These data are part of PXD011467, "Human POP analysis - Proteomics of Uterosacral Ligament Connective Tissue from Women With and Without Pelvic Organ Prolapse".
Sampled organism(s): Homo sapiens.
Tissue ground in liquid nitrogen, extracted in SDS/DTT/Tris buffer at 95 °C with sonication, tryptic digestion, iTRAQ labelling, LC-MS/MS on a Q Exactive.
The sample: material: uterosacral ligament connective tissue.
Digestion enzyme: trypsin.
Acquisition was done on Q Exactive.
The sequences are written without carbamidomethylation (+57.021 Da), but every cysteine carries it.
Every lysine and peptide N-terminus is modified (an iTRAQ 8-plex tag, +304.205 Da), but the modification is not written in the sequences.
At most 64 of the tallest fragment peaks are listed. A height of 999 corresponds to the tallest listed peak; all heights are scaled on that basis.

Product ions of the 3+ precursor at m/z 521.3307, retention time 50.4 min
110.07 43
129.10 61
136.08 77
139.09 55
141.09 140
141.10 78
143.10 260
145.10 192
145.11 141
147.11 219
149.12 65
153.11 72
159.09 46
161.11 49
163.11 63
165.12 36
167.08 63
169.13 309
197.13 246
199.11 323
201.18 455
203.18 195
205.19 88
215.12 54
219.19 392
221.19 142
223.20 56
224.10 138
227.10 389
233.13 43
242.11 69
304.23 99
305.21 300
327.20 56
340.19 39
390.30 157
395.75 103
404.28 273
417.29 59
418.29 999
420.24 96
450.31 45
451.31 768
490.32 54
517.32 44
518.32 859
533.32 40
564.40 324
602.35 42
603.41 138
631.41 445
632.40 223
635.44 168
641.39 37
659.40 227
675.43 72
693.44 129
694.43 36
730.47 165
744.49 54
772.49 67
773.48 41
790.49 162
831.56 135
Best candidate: IPSGLPELK (99%)
Modifications: only the fixed ones
Formula: C58[13C]14H124N16[15N]2O19
Precursor mass error: +0.1 ppm
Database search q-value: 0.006
Source protein: Asporin (ASPN, Q9BXN1)
Location: 304-312
Species: Homo sapiens
Measured neutral mass: 1560.970 Da
Peak labels:
110.07 43 n/a
129.10 61 n/a
136.08 77 n/a
139.09 55 n/a
141.09 140 n/a
141.10 78 n/a
143.10 260 n/a
145.10 192 n/a
145.11 141 n/a
147.11 219 n/a
149.12 65 n/a
153.11 72 n/a
159.09 46 n/a
161.11 49 n/a
163.11 63 n/a
165.12 36 n/a
167.08 63 n/a
169.13 309 n/a
197.13 246 n/a
199.11 323 n/a
201.18 455 n/a
203.18 195 n/a
205.19 88 n/a
215.12 54 n/a
219.19 392 n/a
221.19 142 n/a
223.20 56 n/a
224.10 138 int(PSG-H2O)
227.10 389 n/a
233.13 43 n/a
242.11 69 int(PSG)
304.23 99 n/a
305.21 300 whole tag
327.20 56 n/a
340.19 39 int(LPE)
390.30 157 a1
395.75 103 y4^2
404.28 273 n/a
417.29 59 n/a
418.29 999 b1
420.24 96 n/a
450.31 45 n/a
451.31 768 y1
490.32 54 n/a
517.32 44 n/a
518.32 859 n/a
533.32 40 n/a
564.40 324 y2
602.35 42 n/a
603.41 138 n/a
631.41 445 a4
632.40 223 n/a
635.44 168 n/a
641.39 37 b4-H2O
659.40 227 b4
675.43 72 y3-H2O
693.44 129 y3
694.43 36 n/a
730.47 165 n/a
744.49 54 a5
772.49 67 b5
773.48 41 n/a
790.49 162 y4
831.56 135 n/a